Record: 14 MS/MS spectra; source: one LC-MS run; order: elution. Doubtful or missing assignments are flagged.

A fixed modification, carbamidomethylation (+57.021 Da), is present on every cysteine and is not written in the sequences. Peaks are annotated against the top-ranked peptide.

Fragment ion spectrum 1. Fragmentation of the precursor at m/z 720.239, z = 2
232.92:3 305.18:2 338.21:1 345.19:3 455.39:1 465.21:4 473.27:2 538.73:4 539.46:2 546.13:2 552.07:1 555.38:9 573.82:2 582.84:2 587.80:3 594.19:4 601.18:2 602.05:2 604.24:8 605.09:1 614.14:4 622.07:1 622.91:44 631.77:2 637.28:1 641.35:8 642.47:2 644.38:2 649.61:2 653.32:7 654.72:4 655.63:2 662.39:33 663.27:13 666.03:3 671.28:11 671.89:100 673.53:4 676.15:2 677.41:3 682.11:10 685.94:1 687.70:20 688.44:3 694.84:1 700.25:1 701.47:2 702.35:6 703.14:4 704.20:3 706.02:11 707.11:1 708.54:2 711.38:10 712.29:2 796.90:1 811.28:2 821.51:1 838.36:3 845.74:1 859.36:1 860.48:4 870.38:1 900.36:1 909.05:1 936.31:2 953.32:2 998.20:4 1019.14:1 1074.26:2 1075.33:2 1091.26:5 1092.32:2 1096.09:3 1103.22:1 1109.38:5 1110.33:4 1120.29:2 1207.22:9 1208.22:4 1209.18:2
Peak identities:
465.21 → y4
594.19 → y5 +E
838.36 → y7 +DE
1120.29 → y9 +S[Phospho]D
1207.22 → y10 +S
604.24 → y10^2+
232.92 → b2 +TM
1109.38 → y10-98
555.38 → y10-98^2+
671.28 → parent-98^2+
711.38 → parent-18^2+
1208.22 → y10 isotope
Peptide call: TMSS[Phospho]DDEECSAK (likely, 70%); alternatively TMS[Phospho]SDDEECSAK (unlikely, 30%)
Same sequence; the site is what is uncertain.

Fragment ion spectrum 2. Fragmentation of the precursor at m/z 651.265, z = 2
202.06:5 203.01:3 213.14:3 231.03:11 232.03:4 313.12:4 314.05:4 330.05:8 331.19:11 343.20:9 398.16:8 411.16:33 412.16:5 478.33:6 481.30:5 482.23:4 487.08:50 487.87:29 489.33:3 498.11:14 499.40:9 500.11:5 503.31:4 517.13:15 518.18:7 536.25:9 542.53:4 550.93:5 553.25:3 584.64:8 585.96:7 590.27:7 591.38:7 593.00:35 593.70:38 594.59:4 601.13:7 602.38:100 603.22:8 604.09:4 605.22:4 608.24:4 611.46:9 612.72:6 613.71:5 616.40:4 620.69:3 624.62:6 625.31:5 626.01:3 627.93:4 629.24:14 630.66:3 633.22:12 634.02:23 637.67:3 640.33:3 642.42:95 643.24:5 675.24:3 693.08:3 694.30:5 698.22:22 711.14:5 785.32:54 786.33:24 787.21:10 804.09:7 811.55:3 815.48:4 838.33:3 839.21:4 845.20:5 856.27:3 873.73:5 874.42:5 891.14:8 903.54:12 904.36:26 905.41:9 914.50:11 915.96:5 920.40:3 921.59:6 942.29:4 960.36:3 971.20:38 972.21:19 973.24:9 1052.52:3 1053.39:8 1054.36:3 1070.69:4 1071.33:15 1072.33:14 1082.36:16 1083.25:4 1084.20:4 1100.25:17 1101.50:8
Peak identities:
411.16 → y3 +S[Phospho]PK
498.11 → y4 +S
698.22 → y6 +SL
785.32 → y7 +S
971.20 → y9 +GE
202.06 → b2 +SN
331.19 → b3 +E
517.13 → b5 +GE
1082.36 → y10-18
500.11 → b5-17
960.36 → b10-98
602.38 → parent-98^2+
642.42 → parent-18^2+
412.16 → y3 isotope
518.18 → b5 isotope
786.33 → y7 isotope
972.21 → y9 isotope
1083.25 → y10-18 isotope
Peptide call: SNEGESSLSS[Phospho]PK (confident, 99%)

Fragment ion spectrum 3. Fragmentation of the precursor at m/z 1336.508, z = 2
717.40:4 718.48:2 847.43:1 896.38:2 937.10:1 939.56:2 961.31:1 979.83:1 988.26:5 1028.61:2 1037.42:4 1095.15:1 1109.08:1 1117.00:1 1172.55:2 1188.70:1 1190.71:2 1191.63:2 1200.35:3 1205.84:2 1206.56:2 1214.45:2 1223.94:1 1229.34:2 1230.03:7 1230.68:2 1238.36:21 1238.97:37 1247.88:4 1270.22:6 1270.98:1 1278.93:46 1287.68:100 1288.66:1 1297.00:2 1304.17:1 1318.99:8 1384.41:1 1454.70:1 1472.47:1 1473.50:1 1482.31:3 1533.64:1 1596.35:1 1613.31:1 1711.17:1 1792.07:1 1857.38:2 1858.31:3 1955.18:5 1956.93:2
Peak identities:
717.40 → y6
896.38 → y14^2+
1200.35 → b10
1482.31 → b12 +S[Phospho]D
988.26 → y16-98^2+
1384.41 → b12-98
1857.38 → b16-98
1214.45 → b21-98^2+
1287.68 → parent-98^2+
718.48 → y6 isotope
1858.31 → b16-98 isotope
Peptide call: [Gln->pyro-Glu]-QNGSNDS[Phospho]DRYS[Phospho]DNDEDSKIELK (likely, 70%); alternatively [Gln->pyro-Glu]-QNGS[Phospho]NDSDRYS[Phospho]DNDEDSKIELK (unlikely, 20%); alternatively [Gln->pyro-Glu]-QNGSNDSDRY[Phospho]S[Phospho]DNDEDSKIELK (unlikely, 5%)
Same sequence; the site is what is uncertain.

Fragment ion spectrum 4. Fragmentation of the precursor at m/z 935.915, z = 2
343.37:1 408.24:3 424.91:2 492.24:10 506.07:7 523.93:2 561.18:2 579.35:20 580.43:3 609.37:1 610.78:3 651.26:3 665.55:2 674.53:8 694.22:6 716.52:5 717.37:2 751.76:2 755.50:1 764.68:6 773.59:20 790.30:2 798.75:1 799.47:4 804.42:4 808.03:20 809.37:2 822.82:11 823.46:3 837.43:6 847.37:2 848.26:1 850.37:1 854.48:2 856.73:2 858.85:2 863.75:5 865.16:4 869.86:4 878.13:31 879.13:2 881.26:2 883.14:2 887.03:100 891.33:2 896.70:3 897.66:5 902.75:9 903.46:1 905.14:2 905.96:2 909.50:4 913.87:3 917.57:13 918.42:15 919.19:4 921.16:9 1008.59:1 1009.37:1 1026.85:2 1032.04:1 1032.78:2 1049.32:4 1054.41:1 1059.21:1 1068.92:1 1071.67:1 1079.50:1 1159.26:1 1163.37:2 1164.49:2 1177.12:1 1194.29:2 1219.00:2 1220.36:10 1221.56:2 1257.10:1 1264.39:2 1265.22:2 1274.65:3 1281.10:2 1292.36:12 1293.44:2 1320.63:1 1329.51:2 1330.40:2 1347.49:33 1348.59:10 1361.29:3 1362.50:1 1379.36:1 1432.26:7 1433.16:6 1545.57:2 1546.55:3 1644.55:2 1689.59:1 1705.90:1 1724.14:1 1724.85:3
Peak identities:
492.24 → y4
579.35 → y5 +S
694.22 → y6 +D
921.16 → y8 +LN
1049.32 → y9 +Q
1163.37 → y10 +N
1347.49 → y12 +PS
674.53 → y12^2+
1545.57 → y14 +PT
773.59 → y14^2+
856.73 → y15^2+ +S[Phospho]
1292.36 → b12
561.18 → y5-18
790.30 → y7-18
506.07 → b5-18
1361.29 → b13-18
808.03 → y7 or y15-98^2+
887.03 → parent-98^2+
580.43 → y5 isotope
1164.49 → y10 isotope
1293.44 → b12 isotope
1348.59 → y12 isotope
Peptide call: TGS[Phospho]PTPSNQLNDSPTFK (probable, 90%); alternatively T[Phospho]GSPTPSNQLNDSPTFK (unlikely, 5%)
Same sequence; the site is what is uncertain.

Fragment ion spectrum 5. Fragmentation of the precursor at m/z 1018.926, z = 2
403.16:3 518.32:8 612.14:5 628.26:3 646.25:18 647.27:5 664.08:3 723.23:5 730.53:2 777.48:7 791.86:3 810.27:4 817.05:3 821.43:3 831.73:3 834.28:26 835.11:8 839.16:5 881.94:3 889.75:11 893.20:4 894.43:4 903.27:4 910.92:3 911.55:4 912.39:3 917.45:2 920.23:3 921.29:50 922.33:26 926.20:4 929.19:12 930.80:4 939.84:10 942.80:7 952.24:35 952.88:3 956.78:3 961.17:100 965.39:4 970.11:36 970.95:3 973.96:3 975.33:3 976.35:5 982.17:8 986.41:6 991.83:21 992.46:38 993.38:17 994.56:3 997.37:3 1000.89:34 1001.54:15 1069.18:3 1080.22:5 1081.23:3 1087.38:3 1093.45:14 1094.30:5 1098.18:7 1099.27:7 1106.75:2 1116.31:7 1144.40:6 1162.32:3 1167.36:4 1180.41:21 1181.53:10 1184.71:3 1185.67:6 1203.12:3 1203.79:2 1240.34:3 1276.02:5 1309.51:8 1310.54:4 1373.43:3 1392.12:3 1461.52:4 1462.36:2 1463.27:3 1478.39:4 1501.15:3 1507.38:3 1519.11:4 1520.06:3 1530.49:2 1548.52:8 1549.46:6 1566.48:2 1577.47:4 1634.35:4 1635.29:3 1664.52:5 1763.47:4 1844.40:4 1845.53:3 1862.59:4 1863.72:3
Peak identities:
403.16 → y3 +EVR
518.32 → y4 +D
646.25 → y5 +Q
777.48 → y6 +M
834.28 → y7 +G
921.29 → y8 +S
992.46 → y9 +A
1093.45 → y10 +T
1180.41 → y11 +S
1309.51 → y12 +E
1577.47 → y14 +S[Phospho]T
1664.52 → y15 +S
889.75 → y16^2+ +L
939.84 → y17^2+ +T
1116.31 → b11
1763.47 → b17
1862.59 → b18 +V
628.26 → y5-18
903.27 → y8-18
1566.48 → y15-98
839.16 → b8-18
1373.43 → b14-18
970.11 → parent-98^2+
647.27 → y5 isotope
835.11 → y7 isotope
922.33 → y8 isotope
993.38 → y9 isotope
1094.30 → y10 isotope
1181.53 → y11 isotope
1310.54 → y12 isotope
1863.72 → b18 isotope
Peptide call: SATLSS[Phospho]TESTASGMQDEVR (possible, 50%); alternatively SATLS[Phospho]STESTASGMQDEVR (unlikely, 25%); alternatively SATLSST[Phospho]ESTASGMQDEVR (unlikely, 20%)
Same sequence; the site is what is uncertain.

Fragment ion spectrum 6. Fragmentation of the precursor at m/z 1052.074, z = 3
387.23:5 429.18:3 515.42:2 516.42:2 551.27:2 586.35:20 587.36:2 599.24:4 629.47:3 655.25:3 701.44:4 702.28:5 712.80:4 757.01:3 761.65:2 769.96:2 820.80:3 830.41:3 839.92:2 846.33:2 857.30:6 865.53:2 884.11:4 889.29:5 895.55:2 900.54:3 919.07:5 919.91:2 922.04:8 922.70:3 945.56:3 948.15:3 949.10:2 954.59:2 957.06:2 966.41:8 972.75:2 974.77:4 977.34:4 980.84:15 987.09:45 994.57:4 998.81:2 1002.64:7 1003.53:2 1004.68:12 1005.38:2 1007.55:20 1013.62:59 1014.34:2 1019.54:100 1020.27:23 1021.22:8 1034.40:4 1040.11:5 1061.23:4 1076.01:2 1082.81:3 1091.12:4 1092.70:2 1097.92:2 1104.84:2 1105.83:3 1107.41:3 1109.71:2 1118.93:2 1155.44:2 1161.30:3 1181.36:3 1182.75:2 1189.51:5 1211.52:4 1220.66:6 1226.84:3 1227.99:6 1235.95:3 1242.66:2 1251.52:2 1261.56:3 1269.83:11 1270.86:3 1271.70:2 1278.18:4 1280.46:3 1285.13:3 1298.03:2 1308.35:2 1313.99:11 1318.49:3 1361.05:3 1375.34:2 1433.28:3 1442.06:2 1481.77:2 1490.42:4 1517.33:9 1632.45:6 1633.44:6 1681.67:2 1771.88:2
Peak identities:
387.23 → y3 +PDR
586.35 → y5 +AK
857.30 → y8 +GVD
1189.51 → y21^2+
1269.83 → y22^2+ +C
919.07 → b8
1161.30 → b10 +EL
1517.33 → b13 +EKV
1632.45 → b14 +D
1490.42 → b26^2+
712.80 → y13-98^2+
1104.84 → y20-98^2+
1235.95 → b22-98^2+
1020.27 → a9
1004.68 → y18-98^2+ or y26^3+
1019.54 → parent-98^3+
587.36 → y5 isotope
919.91 → b8 isotope
1633.44 → b14 isotope
Peptide call: [Acetyl]-TDDQDCAAELEKVDS[Phospho]S[Phospho]SEDGVDAKPDR (possible, 45%); alternatively [Acetyl]-TDDQDCAAELEKVDS[Phospho]SS[Phospho]EDGVDAKPDR (possible, 45%); alternatively [Acetyl]-TDDQDCAAELEKVDSS[Phospho]S[Phospho]EDGVDAKPDR (unlikely, 10%)
Same sequence; the site is what is uncertain.

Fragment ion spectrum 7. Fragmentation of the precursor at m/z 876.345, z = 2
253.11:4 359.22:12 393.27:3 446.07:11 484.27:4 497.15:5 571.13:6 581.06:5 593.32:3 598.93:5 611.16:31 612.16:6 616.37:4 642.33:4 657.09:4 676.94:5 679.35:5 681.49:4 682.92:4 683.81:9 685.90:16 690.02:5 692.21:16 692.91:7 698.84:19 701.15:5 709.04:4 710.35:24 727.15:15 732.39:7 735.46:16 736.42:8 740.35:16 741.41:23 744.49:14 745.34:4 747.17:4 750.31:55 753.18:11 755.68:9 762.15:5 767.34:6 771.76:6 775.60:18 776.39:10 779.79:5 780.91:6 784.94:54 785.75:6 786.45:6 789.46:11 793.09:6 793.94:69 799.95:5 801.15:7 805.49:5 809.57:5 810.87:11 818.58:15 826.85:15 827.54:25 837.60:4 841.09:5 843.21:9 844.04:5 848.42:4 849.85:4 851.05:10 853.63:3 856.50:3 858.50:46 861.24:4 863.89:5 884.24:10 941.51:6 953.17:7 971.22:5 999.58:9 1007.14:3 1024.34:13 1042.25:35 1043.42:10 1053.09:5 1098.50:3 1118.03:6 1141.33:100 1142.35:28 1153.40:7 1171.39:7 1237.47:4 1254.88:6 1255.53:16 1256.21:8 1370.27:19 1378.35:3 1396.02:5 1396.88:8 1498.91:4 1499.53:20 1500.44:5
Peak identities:
253.11 → y2 +SF
497.15 → y4 +DE
611.16 → y5 +N
710.35 → y6 +V
999.58 → y9 +MSA
1171.39 → y11 +GD
698.84 → y13^2+ +PK
789.46 → y14^2+ +T[Phospho]
581.06 → b5
753.18 → b7 +GD
884.24 → b8 +M
971.22 → b9 +S
1042.25 → b10 +A
1141.33 → b11 +V
1255.53 → b12 +N
1370.27 → b13 +D
685.90 → b13^2+
1499.53 → b14 +E
750.31 → b14^2+
793.94 → b15^2+ +S
692.21 → y6-18
1153.40 → y11-18
740.35 → y14-98^2+
786.45 → b8-98
953.17 → b9-18
1024.34 → b10-18
1237.47 → b12-18
784.94 → b15-18^2+
827.54 → parent-98^2+
612.16 → y5 isotope
1142.35 → b11 isotope
1500.44 → b14 isotope
Peptide call: SST[Phospho]PKGDMSAVNDESF (probable, 95%)
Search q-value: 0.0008

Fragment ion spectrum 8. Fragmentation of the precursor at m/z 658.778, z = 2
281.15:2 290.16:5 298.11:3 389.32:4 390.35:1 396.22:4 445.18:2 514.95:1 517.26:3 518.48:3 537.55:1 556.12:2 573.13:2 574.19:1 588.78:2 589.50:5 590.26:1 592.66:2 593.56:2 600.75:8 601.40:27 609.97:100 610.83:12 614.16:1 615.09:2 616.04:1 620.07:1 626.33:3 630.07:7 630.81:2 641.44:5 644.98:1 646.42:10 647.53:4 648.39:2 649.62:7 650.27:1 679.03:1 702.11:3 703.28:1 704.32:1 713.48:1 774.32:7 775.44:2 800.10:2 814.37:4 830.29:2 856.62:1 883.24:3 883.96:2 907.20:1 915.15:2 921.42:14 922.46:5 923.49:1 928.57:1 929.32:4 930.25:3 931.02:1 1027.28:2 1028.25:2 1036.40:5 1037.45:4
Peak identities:
290.16 → y2 +DR
389.32 → y3 +V
517.26 → y4 +Q
646.42 → y5 +E
774.32 → y6 +Q
921.42 → y7 +F
1036.40 → y8 +D
396.22 → b3 +S[Phospho]LD
1027.28 → b8
298.11 → b3-98
445.18 → b4-98
573.13 → b5-98
929.32 → b8-98
609.97 → parent-98^2+
390.35 → y3 isotope
647.53 → y5 isotope
775.44 → y6 isotope
922.46 → y7 isotope
1028.25 → b8 isotope
1037.45 → y8 isotope
Peptide call: S[Phospho]LDFQEQVDR (confident, 99%)
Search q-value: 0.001

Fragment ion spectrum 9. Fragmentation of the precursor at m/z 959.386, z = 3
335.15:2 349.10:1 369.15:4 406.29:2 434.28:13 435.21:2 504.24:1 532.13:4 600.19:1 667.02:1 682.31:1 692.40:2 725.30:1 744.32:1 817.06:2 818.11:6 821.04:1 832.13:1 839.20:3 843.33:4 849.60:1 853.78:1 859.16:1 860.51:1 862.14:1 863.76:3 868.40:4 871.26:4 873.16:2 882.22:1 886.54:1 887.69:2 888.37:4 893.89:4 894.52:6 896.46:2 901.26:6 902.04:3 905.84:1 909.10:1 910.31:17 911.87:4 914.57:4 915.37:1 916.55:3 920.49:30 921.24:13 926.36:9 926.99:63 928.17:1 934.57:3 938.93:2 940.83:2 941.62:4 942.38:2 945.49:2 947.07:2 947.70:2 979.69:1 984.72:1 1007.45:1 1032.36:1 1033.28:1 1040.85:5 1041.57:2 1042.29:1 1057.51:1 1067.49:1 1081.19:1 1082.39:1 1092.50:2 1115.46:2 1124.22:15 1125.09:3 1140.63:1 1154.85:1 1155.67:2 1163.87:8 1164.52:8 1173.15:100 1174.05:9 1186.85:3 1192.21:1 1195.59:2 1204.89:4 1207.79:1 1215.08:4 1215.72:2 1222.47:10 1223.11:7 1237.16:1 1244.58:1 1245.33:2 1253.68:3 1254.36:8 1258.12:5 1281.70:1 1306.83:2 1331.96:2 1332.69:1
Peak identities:
1173.15 → y21^2+
1222.47 → y22^2+ +V
532.13 → b5
1254.36 → y11-98
1163.87 → y21-18^2+
335.15 → b4-98
434.28 → b5-98
1215.72 → b23-98^2+
1124.22 → y21-98^2+ or y20^2+
926.99 → parent-98^3+
435.21 → b5-98 isotope
Peptide call: S[Phospho]PPAVPSPPSSTDHSS[Phospho]QFANFNDSSR (unlikely, 30%); alternatively S[Phospho]PPAVPS[Phospho]PPSSTDHSSQFANFNDSSR (unlikely, 25%); alternatively S[Phospho]PPAVPSPPSSTDHS[Phospho]SQFANFNDSSR (unlikely, 20%); alternatively S[Phospho]PPAVPSPPSS[Phospho]TDHSSQFANFNDSSR (unlikely, 5%)
Same sequence; the site is what is uncertain.

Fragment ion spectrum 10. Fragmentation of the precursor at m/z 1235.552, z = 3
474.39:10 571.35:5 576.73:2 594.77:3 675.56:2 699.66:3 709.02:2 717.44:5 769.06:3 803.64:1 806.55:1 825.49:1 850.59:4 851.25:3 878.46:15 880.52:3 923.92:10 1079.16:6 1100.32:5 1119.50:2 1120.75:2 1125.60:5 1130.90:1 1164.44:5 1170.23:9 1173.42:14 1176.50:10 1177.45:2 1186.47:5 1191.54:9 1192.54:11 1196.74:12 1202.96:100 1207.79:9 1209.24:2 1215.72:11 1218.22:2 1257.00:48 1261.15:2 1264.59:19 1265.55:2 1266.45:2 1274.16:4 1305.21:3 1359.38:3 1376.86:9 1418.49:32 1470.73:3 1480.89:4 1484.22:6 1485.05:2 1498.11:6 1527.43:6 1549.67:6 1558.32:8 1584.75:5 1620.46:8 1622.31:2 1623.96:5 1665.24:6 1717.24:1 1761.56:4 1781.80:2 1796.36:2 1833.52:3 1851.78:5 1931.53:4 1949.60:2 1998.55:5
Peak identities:
1176.50 → y10
878.46 → y15^2+
1173.42 → y21^2+
1257.00 → y22^2+ +S[Phospho]
1484.22 → y26^2+
1620.46 → y29^2+ +SDA
851.25 → b8
1192.54 → b11 +EVI
1359.38 → b12 +S[Phospho]
1527.43 → b14 +PA
1949.60 → b18
1207.79 → y22-98^2+
1418.49 → y25-18^2+
1470.73 → y27-98^2+
1851.78 → b18-98
1215.72 → b23-98^2+
1549.67 → b28-18^2+
1558.32 → b29-98^2+
1264.59 → b24-98^2+ or y23-98^2+
1202.96 → parent-98^3+
1177.45 → y10 isotope
Peptide call: YETASDAIEVIS[Phospho]PASS[Phospho]PAPPQEKPQAYQPDMVK (likely, 70%); alternatively YETASDAIEVIS[Phospho]PAS[Phospho]SPAPPQEKPQAYQPDMVK (unlikely, 15%)
Same sequence; the site is what is uncertain.

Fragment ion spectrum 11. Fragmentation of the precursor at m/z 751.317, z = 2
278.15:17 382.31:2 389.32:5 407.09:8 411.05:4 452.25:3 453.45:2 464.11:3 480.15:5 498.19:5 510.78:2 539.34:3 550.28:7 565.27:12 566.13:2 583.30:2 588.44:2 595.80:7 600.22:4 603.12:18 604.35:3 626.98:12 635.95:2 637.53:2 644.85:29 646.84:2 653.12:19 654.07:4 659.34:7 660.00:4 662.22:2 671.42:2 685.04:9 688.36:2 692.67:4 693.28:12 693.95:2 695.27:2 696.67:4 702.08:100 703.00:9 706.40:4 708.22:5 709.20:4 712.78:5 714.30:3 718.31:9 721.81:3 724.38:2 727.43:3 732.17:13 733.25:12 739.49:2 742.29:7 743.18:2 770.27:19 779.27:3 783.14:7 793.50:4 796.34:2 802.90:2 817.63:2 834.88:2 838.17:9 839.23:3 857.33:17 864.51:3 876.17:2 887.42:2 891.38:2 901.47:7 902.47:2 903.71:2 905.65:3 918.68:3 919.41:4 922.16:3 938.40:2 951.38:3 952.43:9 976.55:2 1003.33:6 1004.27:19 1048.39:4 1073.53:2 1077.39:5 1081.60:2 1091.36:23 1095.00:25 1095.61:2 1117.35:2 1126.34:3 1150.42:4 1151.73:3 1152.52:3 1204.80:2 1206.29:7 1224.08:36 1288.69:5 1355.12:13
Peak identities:
278.15 → y2 +MK
407.09 → y3 +E
603.12 → y5 +PV
770.27 → y6 +S[Phospho]
857.33 → y7 +S
1004.27 → y8 +F
1091.36 → y9 +S
411.05 → b4
498.19 → b5 +S
732.17 → b7 +FS
1224.08 → b11
480.15 → b5-18
626.98 → b6-18
714.30 → b7-18
1077.39 → b10-18
1126.34 → b11-98
1206.29 → b11-18
702.08 → parent-98^2+
Peptide call: [Gln->pyro-Glu]-QADLSFSS[Phospho]PVEMK (confident, 99%)
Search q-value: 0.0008

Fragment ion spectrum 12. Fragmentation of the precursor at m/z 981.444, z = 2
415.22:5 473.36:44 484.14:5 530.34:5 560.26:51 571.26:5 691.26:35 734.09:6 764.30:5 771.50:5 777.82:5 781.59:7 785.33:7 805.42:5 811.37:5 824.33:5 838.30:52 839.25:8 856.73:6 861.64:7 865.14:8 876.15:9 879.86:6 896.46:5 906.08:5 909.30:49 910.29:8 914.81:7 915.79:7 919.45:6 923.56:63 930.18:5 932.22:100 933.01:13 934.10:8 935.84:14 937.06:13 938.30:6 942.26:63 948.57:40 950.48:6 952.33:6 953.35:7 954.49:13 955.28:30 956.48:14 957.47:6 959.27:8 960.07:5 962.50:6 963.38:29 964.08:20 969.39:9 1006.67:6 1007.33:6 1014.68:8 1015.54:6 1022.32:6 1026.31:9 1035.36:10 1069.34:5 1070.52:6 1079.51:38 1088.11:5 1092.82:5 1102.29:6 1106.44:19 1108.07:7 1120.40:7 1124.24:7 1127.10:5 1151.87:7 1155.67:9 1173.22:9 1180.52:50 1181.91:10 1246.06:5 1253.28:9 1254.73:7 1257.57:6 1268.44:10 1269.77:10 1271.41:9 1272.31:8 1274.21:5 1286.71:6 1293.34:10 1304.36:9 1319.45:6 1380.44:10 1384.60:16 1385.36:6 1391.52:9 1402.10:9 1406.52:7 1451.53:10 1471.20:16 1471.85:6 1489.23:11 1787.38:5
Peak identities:
473.36 → y4
560.26 → y5 +S
691.26 → y6 +M
838.30 → y7 +F
909.30 → y8 +A
1079.51 → y10 +GL
1180.52 → y11 +T
1451.53 → y14 +ASL
1271.41 → b12
484.14 → b5-98
571.26 → b6-98
764.30 → b7-18
785.33 → b8-98
865.14 → b8-18
1035.36 → b10-18
1106.44 → b11-18
1384.60 → b13-18
1391.52 → b14-98
932.22 → parent-98^2+
839.25 → y7 isotope
910.29 → y8 isotope
1272.31 → b12 isotope
Peptide call: S[Phospho]QSQASLTGLAFMSPSNR (possible, 55%); alternatively SQS[Phospho]QASLTGLAFMSPSNR (unlikely, 30%); alternatively SQSQAS[Phospho]LTGLAFMSPSNR (unlikely, 10%)
Same sequence; the site is what is uncertain.

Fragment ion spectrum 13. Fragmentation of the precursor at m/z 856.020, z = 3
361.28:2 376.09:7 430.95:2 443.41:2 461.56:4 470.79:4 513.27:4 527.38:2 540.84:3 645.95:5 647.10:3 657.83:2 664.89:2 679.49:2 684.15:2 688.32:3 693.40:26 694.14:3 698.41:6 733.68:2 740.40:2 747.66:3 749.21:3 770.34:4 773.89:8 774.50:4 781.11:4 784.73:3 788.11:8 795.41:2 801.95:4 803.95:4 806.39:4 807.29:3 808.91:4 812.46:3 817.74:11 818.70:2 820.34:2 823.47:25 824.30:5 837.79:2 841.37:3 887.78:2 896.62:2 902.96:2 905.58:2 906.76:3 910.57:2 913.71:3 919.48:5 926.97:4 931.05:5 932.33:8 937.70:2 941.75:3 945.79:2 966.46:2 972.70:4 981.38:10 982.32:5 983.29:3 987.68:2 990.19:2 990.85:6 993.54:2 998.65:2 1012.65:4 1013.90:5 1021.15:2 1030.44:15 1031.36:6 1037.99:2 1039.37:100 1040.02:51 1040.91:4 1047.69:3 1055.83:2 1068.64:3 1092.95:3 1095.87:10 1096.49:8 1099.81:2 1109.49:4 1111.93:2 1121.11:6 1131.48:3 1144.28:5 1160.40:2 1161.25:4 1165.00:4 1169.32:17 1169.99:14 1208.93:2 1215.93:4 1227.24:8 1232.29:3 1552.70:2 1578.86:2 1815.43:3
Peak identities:
688.32 → y11^2+
795.41 → y13^2+ +VD
1039.37 → y17^2+
693.40 → y17^3+
1095.87 → y18^2+ +L
1169.32 → y19^2+ +F
1227.24 → y20^2+ +D
376.09 → b3 +LDF
1030.44 → y17-18^2+
1068.64 → b18-98^2+
823.47 → parent-98^3+
Peptide call: LDFLPEMMVDHCS[Phospho]LNSS[Phospho]PVSK (possible, 40%); alternatively LDFLPEMMVDHCSLNS[Phospho]S[Phospho]PVSK (unlikely, 25%); alternatively LDFLPEMMVDHCSLNSS[Phospho]PVS[Phospho]K (unlikely, 10%); alternatively LDFLPEMMVDHCS[Phospho]LNS[Phospho]SPVSK (unlikely, 10%)
Same sequence; the site is what is uncertain.

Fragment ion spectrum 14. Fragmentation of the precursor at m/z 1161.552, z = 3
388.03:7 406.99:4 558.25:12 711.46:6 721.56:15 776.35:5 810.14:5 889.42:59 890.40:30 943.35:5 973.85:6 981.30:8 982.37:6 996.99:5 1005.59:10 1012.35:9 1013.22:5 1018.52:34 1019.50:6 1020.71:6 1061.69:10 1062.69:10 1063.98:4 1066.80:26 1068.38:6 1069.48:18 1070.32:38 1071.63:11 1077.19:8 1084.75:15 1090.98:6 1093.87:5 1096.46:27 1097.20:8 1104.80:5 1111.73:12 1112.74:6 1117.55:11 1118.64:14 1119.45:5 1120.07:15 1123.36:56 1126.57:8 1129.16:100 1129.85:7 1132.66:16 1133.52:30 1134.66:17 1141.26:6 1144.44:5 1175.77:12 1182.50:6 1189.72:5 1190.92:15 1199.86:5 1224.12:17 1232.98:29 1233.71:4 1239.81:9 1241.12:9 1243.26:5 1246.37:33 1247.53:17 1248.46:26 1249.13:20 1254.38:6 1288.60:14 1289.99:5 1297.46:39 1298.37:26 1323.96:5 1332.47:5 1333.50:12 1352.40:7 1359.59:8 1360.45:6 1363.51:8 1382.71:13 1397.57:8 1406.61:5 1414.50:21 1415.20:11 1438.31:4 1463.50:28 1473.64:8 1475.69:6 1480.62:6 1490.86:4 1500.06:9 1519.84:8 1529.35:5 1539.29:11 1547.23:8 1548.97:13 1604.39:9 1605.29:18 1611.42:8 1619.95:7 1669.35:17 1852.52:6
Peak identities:
558.25 → y5
721.56 → y6 +Y
889.42 → y8 +PA
1018.52 → y9 +E
1133.52 → y10 +D
1246.37 → y11 +L
1359.59 → y12 +L
1473.64 → y13 +N
1066.80 → y18^2+
1123.36 → y19^2+ +L
1005.59 → b16^2+
1175.77 → b19^2+ +NLL
1232.98 → b20^2+ +D
1297.46 → b21^2+ +E
1463.50 → b24^2+ +PAY
973.85 → y17-98^2+
1117.55 → y20-98^2+
1382.71 → y24-98^2+
1333.50 → b11-18
1070.32 → b18-98^2+
1126.57 → b19-98^2+
1224.12 → b20-18^2+
1248.46 → b21-98^2+
1288.60 → b21-18^2+
1332.47 → b23-98^2+
1414.50 → b24-98^2+
1539.29 → b26-18^2+
1619.95 → b28-98^2+
1129.16 → parent-98^3+
890.40 → y8 isotope
1019.50 → y9 isotope
1134.66 → y10 isotope
1247.53 → y11 isotope
1360.45 → y12 isotope
Peptide call: T[Phospho]LLVNCQNKSLSQS[Phospho]FENLLDEPAYGLIQK (unlikely, 30%); alternatively TLLVNCQNKS[Phospho]LSQS[Phospho]FENLLDEPAYGLIQK (unlikely, 25%); alternatively T[Phospho]LLVNCQNKSLS[Phospho]QSFENLLDEPAYGLIQK (unlikely, 15%); alternatively TLLVNCQNKSLS[Phospho]QS[Phospho]FENLLDEPAYGLIQK (unlikely, 10%)
Same sequence; the site is what is uncertain.

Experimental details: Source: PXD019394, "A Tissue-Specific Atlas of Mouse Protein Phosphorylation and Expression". The sample was taken from Mus musculus. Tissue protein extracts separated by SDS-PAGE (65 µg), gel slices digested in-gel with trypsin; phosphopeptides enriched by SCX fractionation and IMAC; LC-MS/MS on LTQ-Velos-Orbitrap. Sample conditions: run type: fraction series; material: testis; extract: phosphopeptides, SCX-IMAC enrichment; fraction: 4. The sample was digested using trypsin. Fragmentation method: CID. Low-resolution MS/MS; allow 0.5 m/z on fragment masses.